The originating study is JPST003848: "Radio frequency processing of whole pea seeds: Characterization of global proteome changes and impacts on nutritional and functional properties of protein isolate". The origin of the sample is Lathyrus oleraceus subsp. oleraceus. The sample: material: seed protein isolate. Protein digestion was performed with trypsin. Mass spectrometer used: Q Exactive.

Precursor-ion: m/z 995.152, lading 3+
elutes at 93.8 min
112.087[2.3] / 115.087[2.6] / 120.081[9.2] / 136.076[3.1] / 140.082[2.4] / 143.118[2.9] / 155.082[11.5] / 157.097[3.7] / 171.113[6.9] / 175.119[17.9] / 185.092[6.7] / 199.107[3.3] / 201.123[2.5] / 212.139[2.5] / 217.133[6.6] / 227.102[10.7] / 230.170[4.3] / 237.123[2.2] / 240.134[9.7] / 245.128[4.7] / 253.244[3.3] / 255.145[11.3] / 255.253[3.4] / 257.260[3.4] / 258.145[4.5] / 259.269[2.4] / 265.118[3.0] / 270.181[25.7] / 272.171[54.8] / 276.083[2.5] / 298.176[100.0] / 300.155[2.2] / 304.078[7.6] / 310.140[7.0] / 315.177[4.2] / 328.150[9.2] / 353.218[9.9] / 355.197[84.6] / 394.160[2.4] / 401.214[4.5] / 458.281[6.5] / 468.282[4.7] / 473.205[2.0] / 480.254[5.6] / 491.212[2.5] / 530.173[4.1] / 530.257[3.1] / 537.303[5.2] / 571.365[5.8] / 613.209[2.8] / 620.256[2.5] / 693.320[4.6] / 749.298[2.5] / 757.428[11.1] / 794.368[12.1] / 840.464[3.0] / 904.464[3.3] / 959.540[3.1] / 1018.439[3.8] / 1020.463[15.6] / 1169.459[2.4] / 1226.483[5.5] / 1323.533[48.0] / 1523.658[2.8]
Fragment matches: y(1) +R = 175.119, y(4) +AAY = 480.254, b(1) +[TMT6plex]-K[Succinyl] = 458.281, b(2) +I = 571.365, b(4) +AD = 757.428, b(5) +M[Oxidation] = 904.464, b(5)-CH4SO = 840.464, imm(R-NH3) = 112.087, imm(F) = 120.081, imm(Y) = 136.076, cleaved tag = 230.170
Suggested sequence: [TMT6plex]-K[Succinyl]IADM[Oxidation]FPFFEGTVFENGIDAAYR, probability 0.40; else other, probability 0.60
Observed mass: 2982.434 Da